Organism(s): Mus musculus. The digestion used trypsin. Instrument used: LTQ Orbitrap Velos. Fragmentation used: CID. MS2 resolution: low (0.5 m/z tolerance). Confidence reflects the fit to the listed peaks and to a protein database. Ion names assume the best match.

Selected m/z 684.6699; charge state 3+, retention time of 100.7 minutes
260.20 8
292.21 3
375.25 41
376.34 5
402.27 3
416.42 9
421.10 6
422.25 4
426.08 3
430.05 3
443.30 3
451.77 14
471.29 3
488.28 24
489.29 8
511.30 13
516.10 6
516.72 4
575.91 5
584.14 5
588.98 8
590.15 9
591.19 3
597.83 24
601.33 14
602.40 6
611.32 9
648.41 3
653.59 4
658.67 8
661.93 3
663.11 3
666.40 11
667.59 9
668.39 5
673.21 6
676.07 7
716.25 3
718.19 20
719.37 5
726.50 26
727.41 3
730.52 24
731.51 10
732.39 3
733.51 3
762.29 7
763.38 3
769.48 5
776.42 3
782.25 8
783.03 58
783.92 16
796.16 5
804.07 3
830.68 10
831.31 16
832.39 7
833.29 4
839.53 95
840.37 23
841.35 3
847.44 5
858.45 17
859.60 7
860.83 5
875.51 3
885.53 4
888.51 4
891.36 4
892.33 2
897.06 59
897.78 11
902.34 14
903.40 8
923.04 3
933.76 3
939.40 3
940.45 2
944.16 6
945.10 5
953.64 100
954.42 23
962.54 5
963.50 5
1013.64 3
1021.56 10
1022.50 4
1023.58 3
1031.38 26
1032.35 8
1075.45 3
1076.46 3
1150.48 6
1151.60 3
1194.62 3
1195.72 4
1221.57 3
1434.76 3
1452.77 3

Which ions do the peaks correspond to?
260.20  y2 +IK
375.25  y3 +D
488.28  y4 +L
601.33  y5 +L
730.52  y6 +E
858.45  y7 +Q
1021.56  y8 +Y
511.30  y8^2
1150.48  y9 +E
575.91  y9^2
1221.57  y10 +A
611.32  y10^2
590.15  b5
718.19  b6 +Q
831.31  b7 +L
416.42  b7^2
902.34  b8 +A
451.77  b8^2
1031.38  b9 +E
597.83  b10^2 +Y
726.50  b12^2 +QE
783.03  b13^2 +L
839.53  b14^2 +L
897.06  b15^2 +D
953.64  b16^2 +I
471.29  y4-17
376.34  y3+i
489.29  y4+i
591.19  b5+i
602.40  y5+i
719.37  b6+i
731.51  y6+i
832.39  b7+i
859.60  y7+i
903.40  b8+i
1022.50  y8+i
1032.35  b9+i
1151.60  y9+i

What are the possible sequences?
DAM[+15.9949]QQQLAEYQELLDIK
Reliability: confident, 99%
Other possibilities: none close

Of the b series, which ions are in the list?
b5, b6, b7, b8, b9, b10, b12, b13, b14, b15 and b16.

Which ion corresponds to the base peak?
Peak m/z 953.64 -> b16^2: the first 16 residues (DAMQQQLAEYQELLDI), charge 2+.

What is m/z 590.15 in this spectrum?
The peak at m/z 590.15 comes from b5, that is, the first 5 residues (DAMQQ), charge 1+.